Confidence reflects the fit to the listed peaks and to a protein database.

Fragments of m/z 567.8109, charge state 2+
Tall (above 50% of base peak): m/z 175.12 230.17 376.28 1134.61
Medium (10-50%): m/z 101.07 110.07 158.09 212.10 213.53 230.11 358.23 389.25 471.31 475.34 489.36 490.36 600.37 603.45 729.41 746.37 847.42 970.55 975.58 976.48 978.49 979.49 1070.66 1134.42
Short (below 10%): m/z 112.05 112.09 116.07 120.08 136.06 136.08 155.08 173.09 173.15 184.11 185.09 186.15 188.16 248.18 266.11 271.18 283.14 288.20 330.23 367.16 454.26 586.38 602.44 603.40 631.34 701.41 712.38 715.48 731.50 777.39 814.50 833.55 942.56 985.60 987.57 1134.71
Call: [TMT6plex]-QLC[Carbamidomethyl]DTLR [98%]
Elemental formula: C44[13C]4H84N13[15N]O15S | Calculated monoisotopic mass: 1133.6066 Da | Precursor error: +0.6 ppm | Intensity explained: 38% | Source protein: DnaJ homolog subfamily C member 13 (DNAJC13, O75165) | Position in protein: 1260-1266 | Precursor neutral mass: 1133.607 Da | Residues whose order the peaks leave open: none
What each peak is: 175.12 y1+, 288.20 y2+, 389.25 y3+, 777.39 y6+, 358.23 b1+, 471.31 b2+, 631.34 b3+, 746.37 b4+, 847.42 b5+, 158.09 y1-NH3+, 271.18 y2-NH3+, 330.23 a1+, 1134.61 precursor+, 101.07 immonium Q, 112.09 immonium R-NH3, 230.17 tag ion

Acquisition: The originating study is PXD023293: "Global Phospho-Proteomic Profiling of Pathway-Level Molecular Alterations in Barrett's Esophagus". The sample material stems from Homo sapiens. Experimental condition: material: esophageal biopsy; multiplexed: Barrett's esophagus, paired adjacent normal and non-Barrett's control biopsies. Cleavage enzyme: trypsin. Instrument for these spectra: Q Exactive HF-X. Processing: isotope clusters collapsed and converted to charge 1; other peaks left as measured.